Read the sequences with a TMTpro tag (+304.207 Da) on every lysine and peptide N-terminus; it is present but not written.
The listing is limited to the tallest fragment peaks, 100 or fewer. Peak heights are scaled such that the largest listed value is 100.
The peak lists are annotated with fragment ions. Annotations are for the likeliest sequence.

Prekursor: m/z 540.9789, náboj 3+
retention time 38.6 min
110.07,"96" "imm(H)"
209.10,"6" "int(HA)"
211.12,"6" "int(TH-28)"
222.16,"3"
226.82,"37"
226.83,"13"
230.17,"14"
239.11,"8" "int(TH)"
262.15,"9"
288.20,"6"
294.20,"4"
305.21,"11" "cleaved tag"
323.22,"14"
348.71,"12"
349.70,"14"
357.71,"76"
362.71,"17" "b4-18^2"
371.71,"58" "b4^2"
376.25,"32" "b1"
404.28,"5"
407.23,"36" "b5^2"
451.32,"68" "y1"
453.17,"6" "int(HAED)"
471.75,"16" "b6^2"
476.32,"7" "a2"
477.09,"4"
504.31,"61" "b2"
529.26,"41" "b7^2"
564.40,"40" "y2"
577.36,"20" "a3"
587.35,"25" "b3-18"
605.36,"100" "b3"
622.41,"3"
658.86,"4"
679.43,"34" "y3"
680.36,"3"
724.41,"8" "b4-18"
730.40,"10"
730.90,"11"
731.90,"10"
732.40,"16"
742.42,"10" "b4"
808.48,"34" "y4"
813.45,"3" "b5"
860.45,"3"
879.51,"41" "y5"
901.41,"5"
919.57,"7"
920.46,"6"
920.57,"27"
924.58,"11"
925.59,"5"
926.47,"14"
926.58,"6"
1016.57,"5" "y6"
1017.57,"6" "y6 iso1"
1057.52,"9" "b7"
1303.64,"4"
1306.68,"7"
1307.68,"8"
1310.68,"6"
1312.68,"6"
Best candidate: AQTHAEDLK
Confidence: secure
Not ruled out: n/a
PTMs: only the fixed ones
Elemental formula: C58[13C]14H119N15[15N]4O22
Monoisotopic mass: 1619.9128 Da
Precursor error: +1.3 ppm
Bonds covered: 8 of 8
From protein: ATP synthase subunit b (atpF, Q6MGM3)
Location: 107-115
Species: Bdellovibrio bacteriovorus
Observed mass: 1619.915 Da

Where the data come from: The sample material stems from Bdellovibrio bacteriovorus HD100. Conditions of this sample: strain: HD100 and K-12 MG1655; material: cell pellet; genotype: wild type; medium: Ca/HEPES buffer. Digestion was done with trypsin. Measured on Orbitrap Fusion Lumos.